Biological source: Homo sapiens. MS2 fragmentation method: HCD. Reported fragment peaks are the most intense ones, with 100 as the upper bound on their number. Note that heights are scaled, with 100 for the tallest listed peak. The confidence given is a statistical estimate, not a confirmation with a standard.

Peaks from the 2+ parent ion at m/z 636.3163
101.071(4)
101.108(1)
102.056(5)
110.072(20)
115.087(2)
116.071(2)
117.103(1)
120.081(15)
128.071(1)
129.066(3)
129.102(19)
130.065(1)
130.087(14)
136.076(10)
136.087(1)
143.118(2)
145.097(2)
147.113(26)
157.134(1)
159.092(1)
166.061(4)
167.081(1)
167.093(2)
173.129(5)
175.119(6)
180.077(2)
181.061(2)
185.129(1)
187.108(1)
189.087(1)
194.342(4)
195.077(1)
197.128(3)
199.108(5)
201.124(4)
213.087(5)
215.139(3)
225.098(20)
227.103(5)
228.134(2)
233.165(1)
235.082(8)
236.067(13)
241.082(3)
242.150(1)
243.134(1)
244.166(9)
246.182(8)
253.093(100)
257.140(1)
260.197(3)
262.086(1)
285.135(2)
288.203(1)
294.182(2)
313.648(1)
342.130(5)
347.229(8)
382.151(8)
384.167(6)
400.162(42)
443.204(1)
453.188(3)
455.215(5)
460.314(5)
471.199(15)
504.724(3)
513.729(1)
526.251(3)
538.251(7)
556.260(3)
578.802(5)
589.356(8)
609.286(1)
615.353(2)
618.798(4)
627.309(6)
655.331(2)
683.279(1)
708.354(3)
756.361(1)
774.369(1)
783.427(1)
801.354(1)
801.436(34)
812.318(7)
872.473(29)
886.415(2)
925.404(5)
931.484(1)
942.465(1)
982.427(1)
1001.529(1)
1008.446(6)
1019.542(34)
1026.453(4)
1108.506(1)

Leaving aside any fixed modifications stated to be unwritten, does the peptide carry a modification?
Yes, this peptide carries deamidation on N1.

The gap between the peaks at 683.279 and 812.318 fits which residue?
The match is glutamate (E): gap 129.039, residue mass 129.043.

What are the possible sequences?
  N(+0.98)HFAPDELTVK, probability 0.99

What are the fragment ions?
immonium K: 101.108
immonium E: 102.056
immonium H: 110.072
immonium F: 120.081
y1-H2O: 129.102
y1-NH3: 130.087
y1: 147.113
int(TV-CO): 173.129
int(LT-H2O): 197.128
int(TV): 201.124
int(PD): 213.087
int(LT): 215.139
a2: 225.098
b2-H2O: 235.082
b2-NH3: 236.067
int(EL): 243.134
y2: 246.182
b2: 253.093
int(HF-CO): 257.140
int(HF): 285.135
int(PDE): 342.130
y3: 347.229
b3-H2O: 382.151
b3: 400.162
a4: 443.204
b4-H2O: 453.188
int(PDEL): 455.215
y4: 460.314
b4: 471.199
b9-H2O^2: 504.724
b9^2: 513.729
int(PDELT): 556.260
y10^2: 578.802
y5: 589.356
precursor-H2O^2: 627.309
int(PDELTV): 655.331
b6: 683.279
y7-H2O: 783.427
y7: 801.436
b7: 812.318
y8: 872.473
b8: 925.404
y9-H2O: 1001.529
b9-H2O: 1008.446
y9: 1019.542
b9: 1026.453

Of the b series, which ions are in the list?
b2, b3, b4, b6, b7, b8 and b9.

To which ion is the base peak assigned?
The ion observed at m/z 253.093 is b2. It represents the first 2 residues (NH), charge 1+.

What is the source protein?
Heat shock protein beta-1 (HSPB1, P04792), residues 102 to 112.